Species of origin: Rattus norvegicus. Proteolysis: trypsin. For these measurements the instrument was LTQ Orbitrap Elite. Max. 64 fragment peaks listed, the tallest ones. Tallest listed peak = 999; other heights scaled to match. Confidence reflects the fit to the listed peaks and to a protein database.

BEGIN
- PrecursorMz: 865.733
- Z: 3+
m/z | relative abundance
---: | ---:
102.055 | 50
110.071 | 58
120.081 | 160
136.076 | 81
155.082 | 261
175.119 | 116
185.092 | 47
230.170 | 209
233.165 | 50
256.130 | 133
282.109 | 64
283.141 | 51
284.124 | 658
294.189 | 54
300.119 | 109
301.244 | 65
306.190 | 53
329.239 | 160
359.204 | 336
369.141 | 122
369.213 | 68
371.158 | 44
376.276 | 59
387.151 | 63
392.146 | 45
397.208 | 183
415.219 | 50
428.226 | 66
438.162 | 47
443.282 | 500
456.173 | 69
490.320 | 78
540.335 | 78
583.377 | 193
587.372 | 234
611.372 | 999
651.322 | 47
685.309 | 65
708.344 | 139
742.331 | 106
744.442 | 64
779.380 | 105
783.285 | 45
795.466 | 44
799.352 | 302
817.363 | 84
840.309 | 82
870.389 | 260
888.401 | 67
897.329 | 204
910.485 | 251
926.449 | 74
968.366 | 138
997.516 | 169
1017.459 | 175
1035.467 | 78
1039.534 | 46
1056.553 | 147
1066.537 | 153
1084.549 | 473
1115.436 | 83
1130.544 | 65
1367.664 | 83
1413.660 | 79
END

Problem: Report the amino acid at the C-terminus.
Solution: Arginine (R).

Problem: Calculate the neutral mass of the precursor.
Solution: 2594.177 Da, where the mass equals 3 times (m/z − 1.00728).

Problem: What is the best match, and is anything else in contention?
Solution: (+229.16)-VNPAPSDSSPGELFAGGPC(+57.02)S(+79.97)PSR (prob. 99%)

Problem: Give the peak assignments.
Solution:
m/z 175.119: y1
m/z 359.204: y3
m/z 783.285: y6
m/z 392.146: y6++
m/z 840.309: y7
m/z 897.329: y8
m/z 968.366: y9
m/z 1115.436: y10
m/z 329.239: b1
m/z 443.282: b2
m/z 540.335: b3
m/z 611.372: b4
m/z 910.485: b7
m/z 997.516: b8
m/z 1084.549: b9
m/z 1367.664: b12
m/z 428.226: y4-H3PO4
m/z 685.309: y6-H3PO4
m/z 742.331: y7-H3PO4
m/z 799.352: y8-H3PO4
m/z 870.389: y9-H3PO4
m/z 1017.459: y10-H3PO4
m/z 1130.544: y11-H3PO4
m/z 1413.660: y14-H3PO4
m/z 1066.537: b9-H2O
m/z 301.244: a1
m/z 583.377: a4
m/z 1056.553: a9
m/z 155.082: internal-PG
m/z 185.092: internal-PS
m/z 256.130: internal-APS
m/z 282.109: internal-PSD-H2O
m/z 283.141: internal-NPA
m/z 284.124: internal-PGE
m/z 300.119: internal-PSD
m/z 371.158: internal-APSD
m/z 387.151: internal-PSDS
m/z 397.208: internal-PGEL
m/z 102.055: Imm-E
m/z 120.081: Imm-F
m/z 230.170: tag ion